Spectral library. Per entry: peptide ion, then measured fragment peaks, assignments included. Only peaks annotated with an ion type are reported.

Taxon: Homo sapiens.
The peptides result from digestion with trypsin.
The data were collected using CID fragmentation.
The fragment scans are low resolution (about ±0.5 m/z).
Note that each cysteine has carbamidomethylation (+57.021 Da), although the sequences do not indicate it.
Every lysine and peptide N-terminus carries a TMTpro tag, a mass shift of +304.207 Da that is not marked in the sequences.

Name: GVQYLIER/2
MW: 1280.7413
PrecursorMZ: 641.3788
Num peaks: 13
417.39 136 y3
461.43 191 b2
530.50 150 y4
589.53 244 b3
632.58 367 parent-H2O 2+
693.54 178 y5
724.70 114 a4
752.60 464 b4
821.59 175 y6
865.71 878 b5
960.88 119 b6-H2O
978.79 553 b6
1107.90 999 b7
Estimated confidence: confident